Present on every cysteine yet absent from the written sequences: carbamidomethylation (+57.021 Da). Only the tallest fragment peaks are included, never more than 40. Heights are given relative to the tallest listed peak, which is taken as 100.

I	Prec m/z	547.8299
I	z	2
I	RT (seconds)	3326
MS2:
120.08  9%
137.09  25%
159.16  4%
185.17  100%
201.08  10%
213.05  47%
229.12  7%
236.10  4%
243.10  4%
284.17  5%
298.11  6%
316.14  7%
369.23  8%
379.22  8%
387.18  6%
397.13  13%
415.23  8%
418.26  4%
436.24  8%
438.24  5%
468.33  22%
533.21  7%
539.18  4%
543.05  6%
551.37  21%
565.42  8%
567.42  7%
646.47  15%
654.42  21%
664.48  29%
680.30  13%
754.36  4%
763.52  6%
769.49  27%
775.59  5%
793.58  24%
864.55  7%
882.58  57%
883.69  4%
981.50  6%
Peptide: LVLDSVK[Label:13C(6)15N(2)]LEA
Confidence in the match: 99%
Formula: C43[13C]6H87N9[15N]2O16
Error: -2.0 ppm
Share of listed intensity explained: 55%
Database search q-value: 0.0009
Protein's organism: Homo sapiens
Precursor neutral mass: 1093.645 Da
Order not fixed by the main ion series: L8-A10
Annotation:
- a2, 185.17
- y8, 882.58
- b2, 213.05
- y7, 769.49
- y4, 468.33
- y6, 654.42
- y2-H2O, 201.08
- y5, 567.42
- y8-H2O, 864.55
- y9, 981.50
- b7, 763.52
- y5^2, 284.17
- y8 iso1, 883.69

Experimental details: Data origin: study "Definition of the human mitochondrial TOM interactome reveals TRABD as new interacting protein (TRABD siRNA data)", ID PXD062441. The sample analysed here came from Homo sapiens. Recorded for this sample: strain: HEK293 Flp-In T-REx; material: whole cell lysate; medium: SILAC DMEM high glucose with 10% dialyzed FBS; time: 72 h after siRNA transfection; silac mix: TRABD siRNA versus non-targeting siRNA. The digestion used trypsin. The mass spectrometer used was Orbitrap Ascend, with HCD as the fragmentation method. Fragment m/z values are accurate only to about 0.5.